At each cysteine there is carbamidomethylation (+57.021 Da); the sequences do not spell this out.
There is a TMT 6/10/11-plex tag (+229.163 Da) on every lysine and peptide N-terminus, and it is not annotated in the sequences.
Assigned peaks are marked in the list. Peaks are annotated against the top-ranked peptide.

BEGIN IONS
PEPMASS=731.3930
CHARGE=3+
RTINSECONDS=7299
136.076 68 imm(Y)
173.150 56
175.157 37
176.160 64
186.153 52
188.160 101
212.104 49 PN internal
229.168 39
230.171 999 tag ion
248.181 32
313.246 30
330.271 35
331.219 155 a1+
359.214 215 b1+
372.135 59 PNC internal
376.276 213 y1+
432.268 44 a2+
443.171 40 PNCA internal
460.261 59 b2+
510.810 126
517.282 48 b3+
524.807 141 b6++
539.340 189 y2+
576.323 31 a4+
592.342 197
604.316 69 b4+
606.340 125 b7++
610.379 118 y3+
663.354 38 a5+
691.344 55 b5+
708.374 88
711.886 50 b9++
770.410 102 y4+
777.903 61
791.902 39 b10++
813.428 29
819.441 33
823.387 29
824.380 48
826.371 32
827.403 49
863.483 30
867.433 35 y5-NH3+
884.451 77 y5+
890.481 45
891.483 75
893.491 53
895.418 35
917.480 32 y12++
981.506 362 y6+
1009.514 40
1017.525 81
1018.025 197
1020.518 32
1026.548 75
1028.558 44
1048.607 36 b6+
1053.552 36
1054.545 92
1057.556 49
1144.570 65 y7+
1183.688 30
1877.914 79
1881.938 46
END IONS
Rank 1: ETGSSKYPNCAYK
Reliability: secure, 99%
Competing matches: n/a
PTMs: only the fixed ones
Formula: C88[13C]12H157N20[15N]3O29S
Monoisotopic mass: 2191.1552 Da
Precursor mass error: +0.9 ppm
Explained intensity: 62%
Cleavages seen: 12 of 12
Protein's organism: Bos taurus
Precursor neutral mass: 2191.157 Da
Residues whose order the peaks leave open: none

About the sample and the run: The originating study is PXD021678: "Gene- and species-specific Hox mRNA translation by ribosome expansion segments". Material from Mus musculus was analysed. Digestion of the proteins employed trypsin. MS/MS on LTQ Orbitrap Elite, fragmentation by HCD.